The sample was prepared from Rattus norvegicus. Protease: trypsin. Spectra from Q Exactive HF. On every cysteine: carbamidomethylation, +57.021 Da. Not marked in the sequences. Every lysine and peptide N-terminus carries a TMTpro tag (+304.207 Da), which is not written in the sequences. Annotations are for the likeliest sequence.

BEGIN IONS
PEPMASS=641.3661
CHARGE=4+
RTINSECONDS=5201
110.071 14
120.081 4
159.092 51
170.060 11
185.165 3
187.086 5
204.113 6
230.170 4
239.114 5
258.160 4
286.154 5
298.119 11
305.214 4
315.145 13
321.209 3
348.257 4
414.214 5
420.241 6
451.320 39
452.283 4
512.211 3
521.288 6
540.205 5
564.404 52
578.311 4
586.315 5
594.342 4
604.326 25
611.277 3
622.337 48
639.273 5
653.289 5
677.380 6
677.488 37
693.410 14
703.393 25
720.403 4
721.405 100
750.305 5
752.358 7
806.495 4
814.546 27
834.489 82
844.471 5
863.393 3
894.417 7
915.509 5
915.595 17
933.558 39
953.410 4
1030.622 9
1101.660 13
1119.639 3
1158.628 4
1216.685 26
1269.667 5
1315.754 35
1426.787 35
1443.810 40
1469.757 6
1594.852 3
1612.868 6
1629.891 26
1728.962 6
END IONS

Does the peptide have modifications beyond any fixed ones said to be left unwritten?
No, there is none to report.

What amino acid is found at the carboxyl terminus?
K, lysine.

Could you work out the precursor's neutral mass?
M = (m/z − 1.00728) × 4 = 2561.435 Da.

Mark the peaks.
{"y1 +K": 451.320, "y2 +L": 564.404, "y3 +L": 677.488, "y4 +H": 814.546, "y5 +T": 915.595, "y6 +D": 1030.622, "y7 +A": 1101.660, "y8 +D": 1216.685, "y9 +V": 1315.754, "y10 +Q": 1443.810, "y11 +W": 1629.891, "y12 +V": 1728.962, "b1 +D": 420.241, "b2 +T": 521.288, "b3 +T": 622.337, "b4 +V": 721.405, "b5 +I": 834.489, "b6 +V": 933.558, "b7 +W": 1119.639, "y10-NH3": 1426.787, "y11-NH3": 1612.868, "b3-H2O": 604.326, "b4-H2O": 703.393, "a3": 594.342, "a4": 693.410, "a5": 806.495, "int(TH)": 239.114, "int(VW-CO)": 258.160, "int(VW)": 286.154, "int(WQ)": 315.145, "int(VWQ)": 414.214, "Imm-H": 110.071, "Imm-W": 159.092, "whole tag": 305.214}

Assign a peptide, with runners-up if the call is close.
DTTVIVWQVDADTHLLK
Assignment confidence: 0.99

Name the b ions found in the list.
b1, b2, b3, b4, b5, b6 and b7.